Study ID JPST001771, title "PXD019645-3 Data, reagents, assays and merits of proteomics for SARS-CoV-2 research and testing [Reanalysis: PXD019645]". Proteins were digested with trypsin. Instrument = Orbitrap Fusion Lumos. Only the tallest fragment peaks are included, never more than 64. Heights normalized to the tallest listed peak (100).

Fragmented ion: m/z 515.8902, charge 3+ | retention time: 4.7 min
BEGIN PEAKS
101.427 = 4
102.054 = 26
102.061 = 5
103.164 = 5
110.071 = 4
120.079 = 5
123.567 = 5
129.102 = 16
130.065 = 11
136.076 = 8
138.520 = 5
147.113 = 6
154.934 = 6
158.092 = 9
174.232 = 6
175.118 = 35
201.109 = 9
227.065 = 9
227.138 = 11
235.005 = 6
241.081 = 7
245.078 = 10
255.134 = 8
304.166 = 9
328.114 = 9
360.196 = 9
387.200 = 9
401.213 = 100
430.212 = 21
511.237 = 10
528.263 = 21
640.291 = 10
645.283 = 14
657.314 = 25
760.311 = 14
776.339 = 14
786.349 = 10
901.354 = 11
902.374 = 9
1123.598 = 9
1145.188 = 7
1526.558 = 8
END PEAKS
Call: QRGWEEDEDPER (confidence 99%)
Modified residues: none
Monoisotopic mass: 1544.6492 Da
Error: -0.3 ppm
Neutral mass: 1544.649 Da
Identified fragments: y_1 (175.118), y_2 (304.166), y_3 (401.213), y_3^2 (201.109), y_5 (645.283), y_6 (760.311), b_4 (528.263), b_5 (657.314), b_6 (786.349), y_1-17 (158.092), b_4-17 (511.237), b_5-17 (640.291), internal-ED-18 (227.065), internal-ED (245.078), immonium E (102.054)